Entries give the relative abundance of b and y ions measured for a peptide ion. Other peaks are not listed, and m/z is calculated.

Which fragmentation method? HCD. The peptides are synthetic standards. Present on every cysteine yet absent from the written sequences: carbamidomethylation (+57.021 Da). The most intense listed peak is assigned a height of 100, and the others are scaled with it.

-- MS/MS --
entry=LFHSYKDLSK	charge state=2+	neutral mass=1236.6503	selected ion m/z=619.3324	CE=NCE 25
• mz:147.113; h:6; id:y1
• mz:234.145; h:9; id:y2
• mz:261.160; h:4; id:b2
• mz:347.229; h:14; id:y3
• mz:398.219; h:21; id:b3
• mz:462.256; h:4; id:y4
• mz:485.251; h:5; id:b4
• mz:489.256; h:100; id:y8++
• mz:502.764; h:1; id:b8++
• mz:546.280; h:2; id:b9++
• mz:562.790; h:21; id:y9++
• mz:590.351; h:3; id:y5
• mz:648.314; h:3; id:b5
• mz:753.414; h:7; id:y6
• mz:776.409; h:1; id:b6
• mz:840.446; h:26; id:y7
• mz:891.436; h:12; id:b7
• mz:977.505; h:16; id:y8
• mz:1004.520; h:6; id:b8
• mz:1091.552; h:6; id:b9
• mz:1124.573; h:1; id:y9

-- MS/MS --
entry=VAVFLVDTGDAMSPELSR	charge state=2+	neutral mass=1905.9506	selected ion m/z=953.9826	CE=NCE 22
• mz:175.119; h:8; id:y1
• mz:270.181; h:12; id:b3
• mz:417.250; h:6; id:b4
• mz:530.334; h:61; id:b5
• mz:601.330; h:51; id:y5
• mz:629.402; h:39; id:b6
• mz:688.362; h:59; id:y6
• mz:689.319; h:6; id:y13++
• mz:744.429; h:12; id:b7
• mz:819.396; h:54; id:y15++
• mz:819.403; h:54; id:y7
• mz:845.477; h:23; id:b8
• mz:868.930; h:27; id:y16++
• mz:890.440; h:12; id:y8
• mz:1005.467; h:13; id:y9
• mz:1062.488; h:65; id:y10
• mz:1088.562; h:29; id:b11
• mz:1163.536; h:34; id:y11
• mz:1219.603; h:10; id:b12
• mz:1278.563; h:100; id:y12
• mz:1306.635; h:10; id:b13
• mz:1377.631; h:74; id:y13
• mz:1490.716; h:34; id:y14

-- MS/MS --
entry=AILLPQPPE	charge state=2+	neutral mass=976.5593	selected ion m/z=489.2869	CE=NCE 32
• mz:185.128; h:27; id:b2
• mz:245.113; h:31; id:y2
• mz:298.213; h:30; id:b3
• mz:342.166; h:100; id:y3
• mz:567.277; h:7; id:y5
• mz:636.408; h:6; id:b6

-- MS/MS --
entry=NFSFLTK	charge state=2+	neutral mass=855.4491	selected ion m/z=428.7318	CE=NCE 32
• mz:147.113; h:41; id:y1
• mz:248.160; h:100; id:y2
• mz:254.660; h:1; id:y4++
• mz:262.119; h:12; id:b2
• mz:349.151; h:2; id:b3
• mz:361.245; h:43; id:y3
• mz:508.313; h:42; id:y4
• mz:595.345; h:73; id:y5
• mz:742.413; h:15; id:y6

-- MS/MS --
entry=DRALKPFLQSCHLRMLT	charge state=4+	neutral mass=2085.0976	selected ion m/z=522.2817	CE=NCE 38
• mz:120.066; h:52; id:y1
• mz:272.135; h:22; id:b2
• mz:341.206; h:27; id:b6++
• mz:343.172; h:33; id:b3
• mz:385.721; h:14; id:y6++
• mz:386.221; h:4; id:b10+++
• mz:414.740; h:14; id:b7++
• mz:456.257; h:79; id:b4
• mz:471.282; h:7; id:b8++
• mz:501.592; h:15; id:y12+++
• mz:509.252; h:6; id:y8++
• mz:520.291; h:35; id:y4
• mz:573.281; h:11; id:y9++
• mz:574.979; h:36; id:b14+++
• mz:578.827; h:3; id:b10++
• mz:584.352; h:100; id:b5
• mz:618.659; h:5; id:b15+++
• mz:629.823; h:16; id:y10++
• mz:633.375; h:44; id:y5
• mz:703.358; h:14; id:y11++
• mz:727.372; h:6; id:b12++
• mz:751.884; h:11; id:y12++
• mz:770.434; h:23; id:y6
• mz:828.473; h:3; id:b7
• mz:930.465; h:11; id:y7
• mz:1017.497; h:24; id:y8
• mz:1145.555; h:13; id:y9
• mz:1258.640; h:5; id:y10

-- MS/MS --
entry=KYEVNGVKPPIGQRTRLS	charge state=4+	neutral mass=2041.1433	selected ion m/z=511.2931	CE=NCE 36
• mz:106.050; h:29; id:y1
• mz:219.134; h:1; id:y2
• mz:254.152; h:3; id:y6+++
• mz:292.166; h:2; id:b2
• mz:343.205; h:2; id:y9+++
• mz:375.556; h:14; id:y10+++
• mz:418.254; h:4; id:y11+++
• mz:428.243; h:2; id:b12+++
• mz:470.284; h:2; id:y13+++
• mz:508.299; h:14; id:y14+++
• mz:514.304; h:22; id:y9++
• mz:520.277; h:4; id:b4
• mz:541.321; h:10; id:y15+++
• mz:562.830; h:100; id:y10++
• mz:584.336; h:14; id:y16+++
• mz:626.878; h:23; id:y11++
• mz:638.690; h:28; id:y17+++
• mz:691.341; h:5; id:b6
• mz:704.923; h:7; id:y13++
• mz:761.944; h:11; id:y14++
• mz:790.409; h:4; id:b7
• mz:811.478; h:7; id:y15++

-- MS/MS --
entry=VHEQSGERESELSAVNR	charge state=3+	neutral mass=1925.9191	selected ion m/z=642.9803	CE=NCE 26
• mz:175.119; h:1; id:y1
• mz:237.135; h:34; id:b2
• mz:289.162; h:1; id:y2
• mz:366.177; h:9; id:b3
• mz:388.230; h:1; id:y3
• mz:459.267; h:2; id:y4
• mz:462.220; h:1; id:b8++
• mz:494.236; h:3; id:b4
• mz:526.741; h:1; id:b9++
• mz:546.299; h:4; id:y5
• mz:570.257; h:2; id:b10++
• mz:580.805; h:2; id:y10++
• mz:581.268; h:2; id:b5
• mz:634.779; h:6; id:b11++
• mz:645.326; h:1; id:y11++
• mz:659.383; h:3; id:y6
• mz:673.837; h:6; id:y12++
• mz:691.321; h:5; id:b12++
• mz:717.353; h:10; id:y13++
• mz:734.837; h:2; id:b13++
• mz:767.332; h:1; id:b7
• mz:770.355; h:1; id:b14++
• mz:781.382; h:21; id:y14++
• mz:788.426; h:1; id:y7
• mz:819.890; h:1; id:b15++
• mz:845.903; h:100; id:y15++
• mz:875.458; h:1; id:y8
• mz:914.433; h:3; id:y16++
• mz:1004.501; h:1; id:y9

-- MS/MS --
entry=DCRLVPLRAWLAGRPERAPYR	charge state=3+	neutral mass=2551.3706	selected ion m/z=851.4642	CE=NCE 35
• mz:175.119; h:100; id:y1
• mz:276.065; h:13; id:b2
• mz:432.166; h:19; id:b3
• mz:435.235; h:19; id:y3
• mz:505.782; h:12; id:b8++
• mz:506.272; h:32; id:y4
• mz:644.318; h:9; id:b5
• mz:662.373; h:19; id:y5
• mz:771.918; h:10; id:y13++
• mz:832.962; h:12; id:b14++
• mz:888.469; h:22; id:y7
• mz:946.010; h:13; id:b16++
• mz:1061.113; h:12; id:y18++

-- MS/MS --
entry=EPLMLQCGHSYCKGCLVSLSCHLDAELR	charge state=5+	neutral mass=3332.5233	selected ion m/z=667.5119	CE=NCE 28
• mz:175.119; h:44; id:y1
• mz:227.103; h:31; id:b2
• mz:288.203; h:82; id:y2
• mz:427.230; h:32; id:y7++
• mz:488.283; h:28; id:y4
• mz:550.761; h:18; id:y9++
• mz:603.310; h:100; id:y5
• mz:650.819; h:58; id:y11++
• mz:700.354; h:77; id:y12++
• mz:712.370; h:12; id:b6
• mz:716.394; h:75; id:y6
• mz:727.680; h:13; id:y18+++
• mz:756.690; h:28; id:y19+++
• mz:756.896; h:33; id:y13++
• mz:821.384; h:46; id:y21+++
• mz:836.911; h:20; id:y14++
• mz:853.453; h:44; id:y7
• mz:865.422; h:63; id:y15++
• mz:874.728; h:72; id:y22+++
• mz:917.414; h:44; id:y23+++
• mz:929.469; h:14; id:y16++
• mz:955.108; h:19; id:y24+++
• mz:1013.483; h:17; id:y8
• mz:1300.631; h:13; id:y11